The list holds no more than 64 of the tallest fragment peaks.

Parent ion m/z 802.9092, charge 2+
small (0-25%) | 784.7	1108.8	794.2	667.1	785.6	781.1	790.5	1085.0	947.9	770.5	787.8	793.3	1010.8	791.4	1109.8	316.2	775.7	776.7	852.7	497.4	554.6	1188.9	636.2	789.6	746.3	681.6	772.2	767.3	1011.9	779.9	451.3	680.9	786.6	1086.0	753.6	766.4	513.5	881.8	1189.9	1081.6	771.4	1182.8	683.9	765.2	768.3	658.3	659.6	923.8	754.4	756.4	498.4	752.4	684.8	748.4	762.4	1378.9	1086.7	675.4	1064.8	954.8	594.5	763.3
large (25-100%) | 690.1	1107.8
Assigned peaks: 690.1 (y12++), 794.2 (prec-H2O++), 767.3 (y6)
Best hit: IIPVTAENM[Oxidation]SATWR
Assignment confidence: 98%
Chemical formula: C70H113N19O22S
Precursor error: +0.6 ppm
From protein: Uncharacterized protein JAR1L3-2 (JAR1L3-2, D8R231)
Taxon: Selaginella moellendorffii
Order not fixed by the main ion series: P3-N8, M9-R14

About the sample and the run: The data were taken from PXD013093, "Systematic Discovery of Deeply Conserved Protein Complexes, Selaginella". The analysed material came from Selaginella moellendorffii. Conditions of this sample: run type: fraction series; material: green tissue; extract: native protein extract, size exclusion chromatography; fraction: SEC fraction 20. The peptides result from digestion with trypsin. Analysis was carried out on Orbitrap Fusion Lumos. Expect fragment mass errors of up to 0.5 m/z.